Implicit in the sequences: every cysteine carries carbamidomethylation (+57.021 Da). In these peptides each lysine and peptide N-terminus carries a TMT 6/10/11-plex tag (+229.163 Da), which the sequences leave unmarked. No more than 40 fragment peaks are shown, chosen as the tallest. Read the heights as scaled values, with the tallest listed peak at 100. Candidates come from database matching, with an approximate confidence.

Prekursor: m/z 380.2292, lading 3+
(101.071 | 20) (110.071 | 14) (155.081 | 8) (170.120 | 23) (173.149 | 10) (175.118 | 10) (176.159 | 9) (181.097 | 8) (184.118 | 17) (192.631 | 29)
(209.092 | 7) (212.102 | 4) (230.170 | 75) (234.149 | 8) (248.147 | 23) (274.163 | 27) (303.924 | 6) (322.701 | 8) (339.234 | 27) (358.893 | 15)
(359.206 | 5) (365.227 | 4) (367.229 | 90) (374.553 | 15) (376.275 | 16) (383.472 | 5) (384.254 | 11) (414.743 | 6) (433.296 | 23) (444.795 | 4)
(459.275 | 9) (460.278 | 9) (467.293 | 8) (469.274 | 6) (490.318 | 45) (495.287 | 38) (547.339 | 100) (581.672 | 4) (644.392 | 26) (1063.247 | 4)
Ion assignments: 376.275 = y_1 +K, 433.296 = y_2 +G, 490.318 = y_3 +G, 547.339 = y_4 +G, 644.392 = y_5 +P, 322.701 = y_5++, 367.229 = b_1 +H, 184.118 = b_1++, 495.287 = b_2 +Q, 248.147 = b_2++, 339.234 = a_1, 467.293 = a_2, 374.553 = precursor-NH3+++, 155.081 = internal PG, 212.102 = internal PGG, 101.071 = imm. Q, 110.071 = imm. H, 230.170 = cleaved tag
Match: HQPGGGK
Match probability: 0.99
Next best: none close
Modified residues: only the fixed ones | Elemental formula: C44[13C]8H85N13[15N]2O13 | Monoisotopic mass: 1137.6660 Da | Error: -0.2 ppm | Matched intensity: 72% | Bonds covered: 6 of 6 | Protein's organism: Felis catus | Observed mass: 1137.666 Da | Residues whose order the peaks leave open: none

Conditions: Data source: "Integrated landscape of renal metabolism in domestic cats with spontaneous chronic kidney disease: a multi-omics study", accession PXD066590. The sample under study is from Felis catus. Sample conditions: material: kidney cortex. Peptides were produced with trypsin as the protease. MS used: Orbitrap Fusion Lumos.